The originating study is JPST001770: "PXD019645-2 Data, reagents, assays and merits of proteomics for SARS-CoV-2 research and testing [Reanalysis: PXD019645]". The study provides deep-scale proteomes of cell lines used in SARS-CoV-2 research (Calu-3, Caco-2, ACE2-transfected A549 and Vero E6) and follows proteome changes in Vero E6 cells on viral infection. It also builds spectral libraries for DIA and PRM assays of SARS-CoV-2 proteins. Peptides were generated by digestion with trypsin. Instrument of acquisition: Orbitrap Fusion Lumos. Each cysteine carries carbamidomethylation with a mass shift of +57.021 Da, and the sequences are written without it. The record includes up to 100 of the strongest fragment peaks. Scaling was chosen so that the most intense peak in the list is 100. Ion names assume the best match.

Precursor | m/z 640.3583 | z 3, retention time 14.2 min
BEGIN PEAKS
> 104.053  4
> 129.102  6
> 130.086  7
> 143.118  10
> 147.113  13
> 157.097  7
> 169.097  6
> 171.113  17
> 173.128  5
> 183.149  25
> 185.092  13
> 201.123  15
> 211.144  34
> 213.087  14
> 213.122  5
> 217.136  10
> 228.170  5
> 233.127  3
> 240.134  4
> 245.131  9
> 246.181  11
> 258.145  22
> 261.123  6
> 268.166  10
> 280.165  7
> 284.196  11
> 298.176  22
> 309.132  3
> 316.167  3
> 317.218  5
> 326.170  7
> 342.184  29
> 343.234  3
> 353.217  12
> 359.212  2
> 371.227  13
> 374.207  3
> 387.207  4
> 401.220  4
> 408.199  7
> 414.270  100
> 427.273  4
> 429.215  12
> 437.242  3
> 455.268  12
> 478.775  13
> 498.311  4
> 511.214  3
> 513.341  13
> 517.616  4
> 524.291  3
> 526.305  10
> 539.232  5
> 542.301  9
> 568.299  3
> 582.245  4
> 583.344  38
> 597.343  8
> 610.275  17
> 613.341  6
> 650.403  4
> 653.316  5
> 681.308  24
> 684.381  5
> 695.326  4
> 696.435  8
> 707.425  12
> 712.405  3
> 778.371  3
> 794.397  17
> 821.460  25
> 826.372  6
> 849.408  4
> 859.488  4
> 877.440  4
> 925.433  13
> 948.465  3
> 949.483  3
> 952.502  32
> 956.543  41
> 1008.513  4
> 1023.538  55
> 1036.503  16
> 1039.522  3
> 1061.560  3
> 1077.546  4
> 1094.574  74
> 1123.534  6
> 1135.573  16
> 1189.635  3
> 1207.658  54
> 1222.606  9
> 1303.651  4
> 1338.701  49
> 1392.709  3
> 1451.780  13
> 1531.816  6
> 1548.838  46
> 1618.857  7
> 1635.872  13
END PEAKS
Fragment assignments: immonium M = 104.053, y(1)-H2O = 129.102, y(1)-NH3 = 130.086, a(2) = 143.118, y(1) = 147.113, internal-SP-CO = 157.097, internal-PA = 169.097, b(2) = 171.113, internal-IS-CO = 173.128, internal-PL-CO = 183.149, internal-SP = 185.092, internal-IS = 201.123, internal-PL = 211.144, internal-LM-CO = 217.136, y(2)-H2O = 228.170, internal-GIS-H2O = 240.134, internal-LM = 245.131, y(2) = 246.181, internal-GIS = 258.145, internal-VPA = 268.166, internal-ISP-H2O = 280.165, b(3) = 284.196, internal-ISP = 298.176, internal-NGH = 309.132, internal-MLA = 316.167, y(3) = 317.218, internal-PLM = 342.184, a(4) = 343.234, b(4)-H2O = 353.217, b(4) = 371.227, internal-MLAA = 387.207, internal-NGHV = 408.199, y(4) = 414.270, internal-SPLM = 429.215, internal-PLML = 455.268, y(5) = 513.341, internal-PLMLA = 526.305, internal-PLMLAA = 597.343, y(6) = 650.403, y(7) = 707.425, b(7) = 712.405, y(8) = 821.460, y(9) = 952.502, y(10) = 1023.538, y(11)-NH3 = 1077.546, y(11) = 1094.574, y(12) = 1207.658, y(13) = 1338.701, y(14) = 1451.780, y(15)-NH3 = 1531.816, y(15) = 1548.838, y(16) = 1635.872
Putative peptide: LGISPLMLAAMNGHVPAVK
Probability correct: 0.99
Calculated monoisotopic mass: 1918.0532 Da; Precursor error: -0.1 ppm; Share of listed intensity explained: 70%; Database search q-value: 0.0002; Precursor neutral mass: 1918.053 Da; Residues whose order the peaks leave open: L1-G2
Likely also present: DPIPYLPPLEK [z=2] - b(2) = 213.087, b(3) = 326.170, y(5) = 583.344, y(7) = 859.488, y(8) = 956.543